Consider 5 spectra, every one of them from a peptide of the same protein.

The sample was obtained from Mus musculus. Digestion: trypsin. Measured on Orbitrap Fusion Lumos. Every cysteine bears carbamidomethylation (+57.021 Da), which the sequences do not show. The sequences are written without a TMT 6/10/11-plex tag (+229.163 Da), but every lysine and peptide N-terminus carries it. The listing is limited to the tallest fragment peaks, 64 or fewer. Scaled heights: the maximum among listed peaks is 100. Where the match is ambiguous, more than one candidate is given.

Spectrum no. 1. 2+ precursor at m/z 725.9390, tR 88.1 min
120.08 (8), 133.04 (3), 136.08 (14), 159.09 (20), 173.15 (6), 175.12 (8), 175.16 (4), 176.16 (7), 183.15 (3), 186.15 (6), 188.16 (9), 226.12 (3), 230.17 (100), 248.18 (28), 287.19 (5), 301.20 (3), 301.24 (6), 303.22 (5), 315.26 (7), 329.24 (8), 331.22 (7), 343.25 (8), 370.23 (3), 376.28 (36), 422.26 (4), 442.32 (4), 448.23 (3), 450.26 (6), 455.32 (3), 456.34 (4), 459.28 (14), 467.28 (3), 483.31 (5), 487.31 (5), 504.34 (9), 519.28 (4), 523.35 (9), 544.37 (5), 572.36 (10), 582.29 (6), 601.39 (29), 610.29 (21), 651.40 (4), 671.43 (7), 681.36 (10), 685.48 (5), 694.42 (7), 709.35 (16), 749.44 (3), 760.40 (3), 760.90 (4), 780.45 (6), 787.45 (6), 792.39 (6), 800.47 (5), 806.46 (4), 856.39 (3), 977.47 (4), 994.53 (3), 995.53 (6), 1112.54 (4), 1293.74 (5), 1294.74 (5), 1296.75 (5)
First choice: TQLVEQFK
Confidence in the match: 99%
Assignments: 230.17 intact tag, 376.28 y1, 459.28 b2, 572.36 b3, 523.35 y2, 120.08 imm. F, 671.43 b4, 331.22 b1, 780.45 y4, 544.37 a3, 800.47 b5, 303.22 a1, 651.40 y3
Apparently also in the isolation window: GYCVM[Oxidation]QGYWGEPQK (3+, m/z 726.36): 450.26 b2, 504.34 y2, 601.39 y3, 610.29 b3, 709.35 b4, 787.45 y5, 856.39 b5

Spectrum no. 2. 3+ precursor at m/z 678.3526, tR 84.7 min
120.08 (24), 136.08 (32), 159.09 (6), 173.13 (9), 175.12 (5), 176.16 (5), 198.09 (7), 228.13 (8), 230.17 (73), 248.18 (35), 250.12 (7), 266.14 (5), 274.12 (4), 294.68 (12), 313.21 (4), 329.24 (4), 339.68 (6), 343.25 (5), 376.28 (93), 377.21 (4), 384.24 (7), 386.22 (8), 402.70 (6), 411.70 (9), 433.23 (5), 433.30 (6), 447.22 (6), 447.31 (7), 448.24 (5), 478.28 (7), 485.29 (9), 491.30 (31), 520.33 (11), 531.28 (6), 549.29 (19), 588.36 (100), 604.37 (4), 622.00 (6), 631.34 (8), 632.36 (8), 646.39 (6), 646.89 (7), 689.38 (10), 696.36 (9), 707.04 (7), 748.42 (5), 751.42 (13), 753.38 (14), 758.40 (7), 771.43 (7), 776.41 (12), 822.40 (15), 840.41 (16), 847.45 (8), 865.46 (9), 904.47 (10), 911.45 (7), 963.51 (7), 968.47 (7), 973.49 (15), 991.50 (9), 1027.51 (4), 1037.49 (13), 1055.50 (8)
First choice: M[Oxidation]ATFGSAGSINYPDK
Confidence in the match: 99%
Assignments: 588.36 y3, 376.28 y1, 230.17 intact tag, 136.08 imm. Y, 491.30 y2, 120.08 imm. F, 549.29 b3, 840.41 b6, 822.40 b6-18, 753.38 b5, 751.42 y4, 1037.49 b9-18, 294.68 y3(2+), 776.41 b6-64, 689.38 b5-64, 904.47 b8-64, 696.36 b4, 991.50 b9-64, 865.46 y5, 485.29 b3-64, 632.36 b4-64, 228.13 IN internal, 1055.50 b9, 847.45 y5-18, 911.45 b7, 384.24 b2-64, 968.47 b8, 531.28 b3-18, 448.24 b2, 377.21 b1, 1027.51 a9

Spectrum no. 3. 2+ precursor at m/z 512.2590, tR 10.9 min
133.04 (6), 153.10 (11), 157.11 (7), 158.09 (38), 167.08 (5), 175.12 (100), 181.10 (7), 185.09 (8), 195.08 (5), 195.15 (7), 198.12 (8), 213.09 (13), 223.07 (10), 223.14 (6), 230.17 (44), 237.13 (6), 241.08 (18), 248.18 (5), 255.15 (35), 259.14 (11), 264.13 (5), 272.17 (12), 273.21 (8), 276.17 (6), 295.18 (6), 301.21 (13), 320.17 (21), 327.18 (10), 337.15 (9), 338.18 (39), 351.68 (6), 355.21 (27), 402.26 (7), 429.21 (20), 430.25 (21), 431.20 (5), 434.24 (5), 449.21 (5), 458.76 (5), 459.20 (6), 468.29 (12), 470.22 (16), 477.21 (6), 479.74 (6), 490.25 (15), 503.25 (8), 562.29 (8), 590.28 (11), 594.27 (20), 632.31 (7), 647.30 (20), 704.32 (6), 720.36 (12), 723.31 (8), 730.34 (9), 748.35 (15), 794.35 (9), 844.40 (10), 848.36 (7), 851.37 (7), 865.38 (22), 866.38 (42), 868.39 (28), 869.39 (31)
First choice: AECGTTR
Confidence in the match: 99%
Assignments: 175.12 y1, 230.17 intact tag, 158.09 y1-17, 430.25 b2, 594.27 y5, 647.30 b4, 748.35 b5, 301.21 b1, 720.36 a5, 590.28 b3, 259.14 y2-17, 730.34 b5-18, 562.29 a3, 503.25 parent-18(2+), 723.31 y6, 273.21 a1, 402.26 a2, 157.11 y1-18, 133.04 imm. C(cam), 276.17 y2, 434.24 y4

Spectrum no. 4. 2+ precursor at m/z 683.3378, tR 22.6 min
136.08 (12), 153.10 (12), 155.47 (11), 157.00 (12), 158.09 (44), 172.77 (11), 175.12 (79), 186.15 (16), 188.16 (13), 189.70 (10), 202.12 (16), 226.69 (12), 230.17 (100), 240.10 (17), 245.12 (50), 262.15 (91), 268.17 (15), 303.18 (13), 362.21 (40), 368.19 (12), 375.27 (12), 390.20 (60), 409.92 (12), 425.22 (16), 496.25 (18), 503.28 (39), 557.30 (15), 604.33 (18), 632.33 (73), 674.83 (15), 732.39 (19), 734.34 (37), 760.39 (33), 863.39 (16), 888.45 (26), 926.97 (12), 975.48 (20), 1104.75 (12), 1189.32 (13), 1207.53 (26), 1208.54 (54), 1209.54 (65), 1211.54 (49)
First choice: CLEQQSESR
Confidence in the match: 99%
Assignments: 230.17 intact tag, 262.15 y2, 175.12 y1, 632.33 b3, 390.20 b1, 245.12 y2-17, 158.09 y1-17, 362.21 a1, 503.28 b2, 734.34 y6, 760.39 b4, 888.45 b5, 975.48 b6, 732.39 a4, 604.33 a3, 863.39 y7

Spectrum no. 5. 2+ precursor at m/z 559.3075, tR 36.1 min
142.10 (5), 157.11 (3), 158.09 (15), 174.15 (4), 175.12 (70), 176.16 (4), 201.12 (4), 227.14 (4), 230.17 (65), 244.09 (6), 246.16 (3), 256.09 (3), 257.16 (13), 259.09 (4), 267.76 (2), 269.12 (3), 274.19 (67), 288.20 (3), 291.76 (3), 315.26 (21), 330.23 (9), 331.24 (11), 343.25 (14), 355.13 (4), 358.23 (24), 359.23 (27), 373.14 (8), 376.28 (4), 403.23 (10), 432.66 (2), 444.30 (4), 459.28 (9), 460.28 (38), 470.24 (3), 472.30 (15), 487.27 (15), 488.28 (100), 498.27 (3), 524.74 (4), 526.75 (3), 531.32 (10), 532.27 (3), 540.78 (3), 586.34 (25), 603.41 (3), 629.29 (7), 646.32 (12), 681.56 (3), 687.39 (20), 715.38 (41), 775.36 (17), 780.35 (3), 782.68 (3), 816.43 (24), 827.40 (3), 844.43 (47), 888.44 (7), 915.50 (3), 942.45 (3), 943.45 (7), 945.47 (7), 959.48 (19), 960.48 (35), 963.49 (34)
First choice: IENEEVR
Confidence in the match: 99%
Assignments: 175.12 y1, 274.19 y2, 230.17 intact tag, 844.43 b5, 715.38 b4, 586.34 b3, 816.43 a5, 315.26 a1, 687.39 a4, 775.36 y6, 158.09 y1-17, 472.30 b2, 343.25 b1, 257.16 y2-17, 646.32 y5, 403.23 y3, 373.14 ENE internal, 629.29 y5-17, 244.09 EN internal, 444.30 a2, 355.13 ENE-18 internal, 259.09 EE internal, 827.40 b5-17, 157.11 y1-18, 532.27 y4

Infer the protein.
SLIT-ROBO Rho GTPase-activating protein 3 (Srgap3, Q812A2).

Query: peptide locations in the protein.
TQLVEQFK (26-33), CLEQQSESR (34-42), IENEEVR (371-377), AECGTTR (473-479), MATFGSAGSINYPDK (914-928).

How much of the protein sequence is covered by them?
Coverage: 46 of 1099 residues, 4%.